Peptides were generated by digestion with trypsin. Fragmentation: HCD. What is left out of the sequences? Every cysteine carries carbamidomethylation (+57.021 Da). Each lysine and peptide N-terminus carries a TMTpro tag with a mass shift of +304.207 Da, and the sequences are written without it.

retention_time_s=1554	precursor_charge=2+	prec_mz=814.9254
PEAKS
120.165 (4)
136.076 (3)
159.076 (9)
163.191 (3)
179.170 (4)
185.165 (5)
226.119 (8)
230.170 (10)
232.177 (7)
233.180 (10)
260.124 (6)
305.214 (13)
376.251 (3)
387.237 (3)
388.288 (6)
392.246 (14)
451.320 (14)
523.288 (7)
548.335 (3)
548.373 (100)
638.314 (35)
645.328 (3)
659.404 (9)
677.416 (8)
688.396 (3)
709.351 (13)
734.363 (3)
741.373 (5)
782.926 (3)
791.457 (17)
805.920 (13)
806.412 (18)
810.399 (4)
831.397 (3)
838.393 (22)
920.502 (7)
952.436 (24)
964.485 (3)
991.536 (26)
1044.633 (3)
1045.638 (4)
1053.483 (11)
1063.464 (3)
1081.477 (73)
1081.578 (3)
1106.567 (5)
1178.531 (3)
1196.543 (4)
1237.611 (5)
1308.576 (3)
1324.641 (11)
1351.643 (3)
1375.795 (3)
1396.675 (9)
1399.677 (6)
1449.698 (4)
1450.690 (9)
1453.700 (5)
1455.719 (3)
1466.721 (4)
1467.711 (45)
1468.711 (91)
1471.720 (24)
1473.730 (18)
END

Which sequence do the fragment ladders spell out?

The neutral mass is 1627.836 Da for the 2+ precursor at m/z 814.9254.

y series | from C-terminus | start H2O + H+ (19.018):
y1 451.320: +432.302 = K(+304.21)
y2 548.373: +97.053 = P
y3 677.416: +129.043 = E
y4 791.457: +114.041 = N
y5 920.502: +129.045 = E
y6 991.536: +71.034 = A
y7 1106.567: +115.031 = D
y8 1237.611: +131.044 = M
How far from the last y ion to MH+? 391.23 = S with the terminal +304.21

b ions read from the N-terminal end; the starting point is a proton (1.007):
b1 392.246: +391.239 = S with the terminal +304.21
b2 523.288: +131.042 = M
b3 638.314: +115.026 = D
b4 709.351: +71.037 = A
b5 838.393: +129.042 = E
b6 952.436: +114.043 = N
b7 1081.477: +129.041 = E
b8 1178.531: +97.054 = P
Remainder from the last b ion to MH+ minus water: 432.30 = K(+304.21)

Calculated mass 1627.837 Da; matched peptide SMDAENEPK.

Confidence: 99%
Assignments:
y(2) 548.373
b(7) 1081.477
b(3) 638.314
y(6) 991.536
b(6) 952.436
b(5) 838.393
precursor-NH3^2 806.412
y(4) 791.457
b(1) 392.246
y(1) 451.320
whole tag 305.214
b(4) 709.351
precursor-H2O^2 805.920
a(7) 1053.483
y(3)-H2O 659.404
y(3) 677.416
y(5) 920.502
b(2) 523.288
y(8) 1237.611
y(7) 1106.567
a(5) 810.399
b(7)-H2O 1063.464
b(8) 1178.531